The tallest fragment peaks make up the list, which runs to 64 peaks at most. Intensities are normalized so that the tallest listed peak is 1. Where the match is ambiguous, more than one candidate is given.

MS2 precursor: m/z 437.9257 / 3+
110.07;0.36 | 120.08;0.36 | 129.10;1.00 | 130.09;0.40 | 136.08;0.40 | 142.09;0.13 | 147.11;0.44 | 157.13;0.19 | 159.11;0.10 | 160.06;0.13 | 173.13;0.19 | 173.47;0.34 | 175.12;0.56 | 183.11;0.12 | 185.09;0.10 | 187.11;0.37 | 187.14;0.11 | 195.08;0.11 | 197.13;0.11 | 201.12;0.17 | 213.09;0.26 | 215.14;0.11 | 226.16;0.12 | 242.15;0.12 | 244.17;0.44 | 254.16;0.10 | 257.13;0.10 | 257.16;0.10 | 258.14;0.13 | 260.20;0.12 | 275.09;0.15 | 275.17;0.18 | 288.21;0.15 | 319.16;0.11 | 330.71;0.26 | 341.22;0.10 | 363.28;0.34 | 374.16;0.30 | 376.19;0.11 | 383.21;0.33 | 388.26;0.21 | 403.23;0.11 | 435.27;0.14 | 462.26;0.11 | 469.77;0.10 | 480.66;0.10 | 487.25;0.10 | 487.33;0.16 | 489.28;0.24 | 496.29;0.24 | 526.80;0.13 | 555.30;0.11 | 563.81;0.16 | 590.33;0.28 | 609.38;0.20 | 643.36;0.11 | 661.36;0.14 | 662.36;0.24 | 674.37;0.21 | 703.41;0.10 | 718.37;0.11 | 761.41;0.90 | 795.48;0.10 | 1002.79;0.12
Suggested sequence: RPEILK[Carboxymethyl]QEIK, more likely than not
Precursor neutral mass: 1310.755 Da
Labelled peaks: y1-H2O = 129.10, y1 = 147.11, y1-NH3 = 130.09, b3 = 383.21, b4 = 496.29, b5 = 609.38, b8^2 = 526.80, y2 = 260.20, b7^2 = 462.26, b6 = 795.48, b2 = 254.16, y5 = 703.41

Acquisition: Sample organism: Homo sapiens. The sample: material: immortalized podocytes, streptavidin pulldown; treatment: BioID bait Cdc42; genotype: wild type. The protease used was trypsin. Mass spectrometer used: Orbitrap Fusion.